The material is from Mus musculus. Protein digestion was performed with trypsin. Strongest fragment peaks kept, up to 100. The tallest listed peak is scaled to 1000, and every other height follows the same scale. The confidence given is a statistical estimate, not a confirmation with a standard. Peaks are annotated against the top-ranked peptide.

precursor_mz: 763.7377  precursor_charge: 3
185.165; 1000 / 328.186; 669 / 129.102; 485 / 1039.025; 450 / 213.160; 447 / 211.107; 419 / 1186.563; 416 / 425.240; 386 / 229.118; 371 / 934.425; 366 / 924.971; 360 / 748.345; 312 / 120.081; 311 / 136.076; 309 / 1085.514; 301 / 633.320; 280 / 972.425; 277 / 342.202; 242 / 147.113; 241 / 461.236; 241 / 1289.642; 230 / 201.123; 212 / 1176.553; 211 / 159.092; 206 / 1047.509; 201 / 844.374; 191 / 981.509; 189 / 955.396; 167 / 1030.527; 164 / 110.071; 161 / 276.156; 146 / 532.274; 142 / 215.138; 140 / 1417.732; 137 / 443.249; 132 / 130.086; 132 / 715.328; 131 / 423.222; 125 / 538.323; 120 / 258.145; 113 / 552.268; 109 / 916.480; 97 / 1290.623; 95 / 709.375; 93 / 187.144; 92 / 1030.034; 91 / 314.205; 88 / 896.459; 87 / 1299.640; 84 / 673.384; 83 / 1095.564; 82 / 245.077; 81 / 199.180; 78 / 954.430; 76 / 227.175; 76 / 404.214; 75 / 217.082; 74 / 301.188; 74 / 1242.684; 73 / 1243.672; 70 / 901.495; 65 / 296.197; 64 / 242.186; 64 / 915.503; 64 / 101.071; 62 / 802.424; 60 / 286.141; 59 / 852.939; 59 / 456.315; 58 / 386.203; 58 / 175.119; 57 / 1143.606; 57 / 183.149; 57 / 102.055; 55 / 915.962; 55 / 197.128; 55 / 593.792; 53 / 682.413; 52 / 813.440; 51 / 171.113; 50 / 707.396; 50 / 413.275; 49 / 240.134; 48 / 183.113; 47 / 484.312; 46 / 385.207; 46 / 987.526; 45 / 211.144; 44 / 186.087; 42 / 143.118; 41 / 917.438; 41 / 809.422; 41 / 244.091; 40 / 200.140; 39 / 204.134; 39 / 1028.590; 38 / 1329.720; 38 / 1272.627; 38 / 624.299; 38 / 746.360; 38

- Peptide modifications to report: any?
  Nope.

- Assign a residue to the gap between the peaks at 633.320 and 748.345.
  They sit 115.025 apart, and that matches aspartate (D) (residue mass 115.027).

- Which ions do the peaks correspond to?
  m/z 147.113: y1
m/z 276.156: y2
m/z 404.214: y3
m/z 461.236: y4
m/z 532.274: y5
m/z 633.320: y6
m/z 748.345: y7
m/z 934.425: y8
m/z 1047.509: y9
m/z 1176.553: y10
m/z 1289.642: y11
m/z 1417.732: y12
m/z 709.375: y12^2
m/z 809.422: y14^2
m/z 852.939: y15^2
m/z 896.459: y16^2
m/z 924.971: y17^2
m/z 981.509: y18^2
m/z 1039.025: y19^2
m/z 1095.564: y20^2
m/z 213.160: b2
m/z 328.186: b3
m/z 1242.684: b12
m/z 129.102: y1-18
m/z 130.086: y1-17
m/z 258.145: y2-18
m/z 386.203: y3-18
m/z 915.962: y17-18^2
m/z 185.165: a2
m/z 143.118: internal LG-28
m/z 171.113: internal LG
m/z 183.113: internal SL-18
m/z 186.087: internal GQ
m/z 201.123: internal SL
m/z 217.082: internal DT
m/z 229.118: internal LD
m/z 242.186: internal LK
m/z 286.141: internal DLG
m/z 342.202: internal LDL
m/z 484.312: internal LKLE
m/z 101.071: imm Q
m/z 102.055: imm E
m/z 159.092: imm W

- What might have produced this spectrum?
  VLDLGSSSLKLEIWDTAGQEK, probability 99%

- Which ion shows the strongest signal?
  m/z: 185.165 | Ion: a2 | Description: the first 2 residues (VL), charge 1+, minus CO